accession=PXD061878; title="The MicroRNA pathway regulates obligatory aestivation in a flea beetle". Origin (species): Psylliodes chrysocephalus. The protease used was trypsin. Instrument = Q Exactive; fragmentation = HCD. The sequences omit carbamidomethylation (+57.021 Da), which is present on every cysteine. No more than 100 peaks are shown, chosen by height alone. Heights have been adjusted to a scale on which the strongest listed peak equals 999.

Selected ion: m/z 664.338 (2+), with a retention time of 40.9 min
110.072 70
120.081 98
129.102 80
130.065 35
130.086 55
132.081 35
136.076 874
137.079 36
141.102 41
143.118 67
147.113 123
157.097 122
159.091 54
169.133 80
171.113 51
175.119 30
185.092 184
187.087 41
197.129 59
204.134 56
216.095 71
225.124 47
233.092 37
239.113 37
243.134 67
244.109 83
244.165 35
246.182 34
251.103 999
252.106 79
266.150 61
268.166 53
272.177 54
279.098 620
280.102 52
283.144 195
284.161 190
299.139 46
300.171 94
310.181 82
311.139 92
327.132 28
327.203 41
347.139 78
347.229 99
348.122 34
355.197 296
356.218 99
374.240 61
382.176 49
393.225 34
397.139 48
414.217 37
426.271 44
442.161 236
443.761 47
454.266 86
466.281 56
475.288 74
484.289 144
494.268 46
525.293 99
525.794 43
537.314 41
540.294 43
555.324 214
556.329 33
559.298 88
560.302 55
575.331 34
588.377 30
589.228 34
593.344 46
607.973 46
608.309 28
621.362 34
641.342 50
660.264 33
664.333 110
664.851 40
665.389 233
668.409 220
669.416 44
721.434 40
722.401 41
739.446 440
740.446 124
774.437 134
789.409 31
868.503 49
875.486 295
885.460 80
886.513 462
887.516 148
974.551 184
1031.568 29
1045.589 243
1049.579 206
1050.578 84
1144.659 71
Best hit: DYYFALAHTVK
ID confidence: very high, 99%
Calculated mass: 1326.6608 Da
Bond coverage: 9 of 10
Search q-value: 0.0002
Protein: Alpha-1,4 glucan phosphorylase (PSYICH_LOCUS817, A0A9P0CIF6)
Protein's organism: Psylliodes chrysocephalus
Peak annotations: 147.113 [y1+] | 246.182 [y2+] | 347.229 [y3+] | 484.289 [y4+] | 555.324 [y5+] | 668.409 [y6+] | 739.446 [y7+] | 886.513 [y8+] | 443.761 [y8++] | 1049.579 [y9+] | 525.293 [y9++] | 279.098 [b2+] | 442.161 [b3+] | 589.228 [b4+] | 660.264 [b5+] | 129.102 [y1-H2O+] | 130.086 [y1-NH3+] | 466.281 [y4-H2O+] | 537.314 [y5-H2O+] | 721.434 [y7-H2O+] | 868.503 [y8-H2O+] | 1031.568 [y9-H2O+] | 251.103 [a2+] | 664.333 [p++] | 239.113 [internal HT] | 283.144 [internal YF-CO] | 299.139 [internal YY-CO] | 311.139 [internal YF] | 327.132 [internal YY] | 382.176 [internal YFA] | 393.225 [internal ALAH] | 110.072 [Imm-H] | 120.081 [Imm-F] | 136.076 [Imm-Y] | 137.079 [Imm-Y isotope] | 252.106 [a2+ isotope] | 280.102 [b2+ isotope] | 525.794 [y9++ isotope] | 556.329 [y5+ isotope] | 669.416 [y6+ isotope] | 740.446 [y7+ isotope] | 887.516 [y8+ isotope] | 1050.578 [y9+ isotope]
Probably mixed in: SPVAVTGEITGLGK/2 at m/z 664.88, with 185.092 [b2+] | 204.134 [y2+] | 284.161 [b3+] | 355.197 [b4+] | 374.240 [y4+] | 454.266 [b5+] | 475.288 [y5+] | 774.437 [y8+] | 875.486 [y9+] | 974.551 [y10+] | 1045.589 [y11+] | 1144.659 [y12+]